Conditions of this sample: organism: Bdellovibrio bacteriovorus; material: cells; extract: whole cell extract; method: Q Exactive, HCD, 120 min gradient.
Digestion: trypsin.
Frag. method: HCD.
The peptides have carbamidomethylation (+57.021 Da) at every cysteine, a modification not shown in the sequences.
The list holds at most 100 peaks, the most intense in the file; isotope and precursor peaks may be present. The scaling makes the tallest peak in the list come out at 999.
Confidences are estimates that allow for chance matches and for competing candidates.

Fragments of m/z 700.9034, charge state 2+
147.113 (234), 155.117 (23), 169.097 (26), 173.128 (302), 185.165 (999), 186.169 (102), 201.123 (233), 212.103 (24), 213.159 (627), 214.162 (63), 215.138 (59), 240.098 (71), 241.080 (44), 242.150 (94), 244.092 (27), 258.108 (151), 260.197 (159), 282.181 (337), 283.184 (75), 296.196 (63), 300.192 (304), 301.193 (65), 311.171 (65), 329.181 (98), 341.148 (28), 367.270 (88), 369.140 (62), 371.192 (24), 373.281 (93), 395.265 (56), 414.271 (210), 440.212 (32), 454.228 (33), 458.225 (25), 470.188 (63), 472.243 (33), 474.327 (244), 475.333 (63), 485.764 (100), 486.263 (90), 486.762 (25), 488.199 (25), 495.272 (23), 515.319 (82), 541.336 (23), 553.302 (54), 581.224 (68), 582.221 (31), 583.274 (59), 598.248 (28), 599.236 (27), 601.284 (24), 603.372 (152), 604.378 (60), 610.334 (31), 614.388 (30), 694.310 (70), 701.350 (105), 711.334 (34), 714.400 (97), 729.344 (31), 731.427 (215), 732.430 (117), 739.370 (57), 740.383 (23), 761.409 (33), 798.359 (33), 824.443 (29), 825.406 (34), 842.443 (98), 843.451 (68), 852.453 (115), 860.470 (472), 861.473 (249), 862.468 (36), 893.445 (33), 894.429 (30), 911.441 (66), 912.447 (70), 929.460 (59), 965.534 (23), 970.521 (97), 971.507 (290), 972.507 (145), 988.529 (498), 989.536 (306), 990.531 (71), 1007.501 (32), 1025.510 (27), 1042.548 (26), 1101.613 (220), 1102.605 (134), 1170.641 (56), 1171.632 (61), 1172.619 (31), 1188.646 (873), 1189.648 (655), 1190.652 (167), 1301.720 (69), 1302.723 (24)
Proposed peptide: VLSLQEQETLIK, almost certain, 99%
Modified residues: none | Formula: C62H109N15O21 | Calculated monoisotopic mass: 1399.7922 Da | Error: +0.0 ppm | Share of listed intensity explained: 79% | Cleavages seen: 11 of 11 | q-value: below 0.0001 | From protein: RNA polymerase sigma factor SigA (sigA, A0A150WRT7) | Protein's organism: Bdellovibrio bacteriovorus | Stretches of unproven order: none
Annotation: 147.113 y1 +K | 260.197 y2 +I | 373.281 y3 +L | 474.327 y4 +T | 603.372 y5 +E | 731.427 y6 +Q | 860.470 y7 +E | 988.529 y8 +Q | 1101.613 y9 +L | 1188.646 y10 +S | 1301.720 y11 +L | 213.159 b2 +VL | 300.192 b3 +S | 541.336 b5 +LQ | 714.400 y6-NH3 | 970.521 y8-H2O | 971.507 y8-NH3 | 485.764 y8-H2O++ | 1170.641 y10-H2O | 282.181 b3-H2O | 395.265 b4-H2O | 185.165 a2 | 173.128 internal LS-CO | 201.123 internal LS | 215.138 internal TL | 240.098 internal QE-H2O | 242.150 internal LQ | 258.108 internal QE | 311.171 internal SLQ-H2O | 329.181 internal SLQ | 371.192 internal LQE | 458.225 internal SLQE | 472.243 internal QETL | 488.199 internal EQET | 186.169 a2 13C | 214.162 b2 13C | 283.184 b3-H2O 13C | 301.193 b3 13C | 475.333 y4 13C | 486.263 y8-H2O++ 13C | 486.762 y8-H2O++ 13C2 | 604.378 y5 13C | 732.430 y6 13C | 861.473 y7 13C | 972.507 y8-NH3 13C | 989.536 y8 13C | 990.531 y8 13C2 | 1189.648 y10 13C | 1190.652 y10 13C2 | 1302.723 y11 13C
Apparently also in the isolation window: GNKPNVELIQDMM[Oxidation]VTPAVK, 3+, precursor 700.70. Ions: 414.271 y4 | 515.319 y5 | 610.334 b6 | 614.388 y6 | 739.370 b7 | 852.453 b8